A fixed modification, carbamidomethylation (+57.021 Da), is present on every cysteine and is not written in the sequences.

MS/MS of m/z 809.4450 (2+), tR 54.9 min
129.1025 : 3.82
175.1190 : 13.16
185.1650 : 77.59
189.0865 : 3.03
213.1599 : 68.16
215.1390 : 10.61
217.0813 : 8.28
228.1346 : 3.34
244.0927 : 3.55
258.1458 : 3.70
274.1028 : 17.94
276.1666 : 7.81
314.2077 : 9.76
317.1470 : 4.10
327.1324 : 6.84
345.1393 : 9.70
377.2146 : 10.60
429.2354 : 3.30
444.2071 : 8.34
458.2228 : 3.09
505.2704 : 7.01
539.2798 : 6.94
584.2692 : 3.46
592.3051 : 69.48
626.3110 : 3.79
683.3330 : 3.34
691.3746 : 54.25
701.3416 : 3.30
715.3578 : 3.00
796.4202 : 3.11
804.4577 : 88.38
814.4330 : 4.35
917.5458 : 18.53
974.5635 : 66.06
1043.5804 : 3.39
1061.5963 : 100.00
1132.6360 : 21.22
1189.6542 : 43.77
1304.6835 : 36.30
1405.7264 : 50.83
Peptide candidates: {"VLTDGASGILVSQTTR": "99%"}
Modified residues: none
Elemental formula: C68H120N20O25
Precursor mass error: +1.3 ppm
Backbone bonds with an ion: 14 of 15
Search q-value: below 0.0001
Residues the ladder does not order: V1-L2
Interpreted peaks:
1061.60  y10+
804.46  y7+
185.17  a2+
592.31  y5+
213.16  b2+
974.56  y9+
691.37  y6+
1405.73  y14+
1189.65  y12+
1304.68  y13+
1132.64  y11+
917.55  y8+
274.10  int(TDG)
175.12  y1+
215.14  int(LT)
377.21  y3+
314.21  b3+
345.14  int(TDGA)
217.08  int(TD)
276.17  y2+
505.27  y4+
539.28  b6-H2O+
814.43  b9+
317.15  int(SQT)
626.31  b7-H2O+
258.15  int(SGI)
244.09  int(DGA)
1043.58  y10-H2O+
683.33  b8-H2O+
701.34  b8+
429.24  b4+
796.42  b9-H2O+
189.09  int(TD-CO)

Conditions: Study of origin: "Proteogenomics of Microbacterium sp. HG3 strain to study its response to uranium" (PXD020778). The sample analysed here came from Microbacterium sp. Conditions of this sample: strain: HG3. Proteins were proteolysed with trypsin. Acquired on Q Exactive HF.